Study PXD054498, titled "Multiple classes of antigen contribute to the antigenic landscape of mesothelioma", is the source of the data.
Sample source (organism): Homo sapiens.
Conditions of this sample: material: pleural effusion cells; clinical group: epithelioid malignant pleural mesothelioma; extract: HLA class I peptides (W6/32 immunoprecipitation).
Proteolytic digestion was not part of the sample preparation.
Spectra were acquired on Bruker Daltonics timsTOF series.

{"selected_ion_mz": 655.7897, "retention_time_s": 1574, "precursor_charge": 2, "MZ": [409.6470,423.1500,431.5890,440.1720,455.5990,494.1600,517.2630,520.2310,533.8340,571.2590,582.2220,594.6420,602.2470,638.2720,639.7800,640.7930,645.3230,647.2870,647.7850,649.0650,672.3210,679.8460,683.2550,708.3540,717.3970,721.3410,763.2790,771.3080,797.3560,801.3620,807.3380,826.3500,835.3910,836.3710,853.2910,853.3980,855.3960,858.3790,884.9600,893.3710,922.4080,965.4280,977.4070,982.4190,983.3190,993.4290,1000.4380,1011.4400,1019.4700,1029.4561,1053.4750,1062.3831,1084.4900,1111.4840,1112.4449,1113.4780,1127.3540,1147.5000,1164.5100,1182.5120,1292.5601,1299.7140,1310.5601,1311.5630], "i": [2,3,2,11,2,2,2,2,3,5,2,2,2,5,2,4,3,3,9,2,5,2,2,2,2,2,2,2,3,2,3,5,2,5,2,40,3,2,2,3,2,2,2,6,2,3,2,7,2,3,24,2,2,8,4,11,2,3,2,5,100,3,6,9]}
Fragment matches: 440.1720 = b4-H2O, 582.2220 = y4-H2O, 647.2870 = parent-NH3++, 672.3210 = internal PRMWT, 835.3910 = y6-H2O, 836.3710 = y6-NH3, 853.3980 = y6, 965.4280 = y7-NH3, 982.4190 = y7, 1011.4400 = b8-NH3, 1053.4750 = y8, 1111.4840 = b9-H2O, 1112.4449 = b9-NH3, 1164.5100 = y9-H2O, 1182.5120 = y9
Peptide: QEAEPRMWTY [90%]
Modified residues: none | Monoisotopic mass: 1309.5761 Da | Source protein: Zinc finger protein 609 (ZNF609, O15014) | Residues: 1134-1143 | Residues the ladder does not order: P5-Y10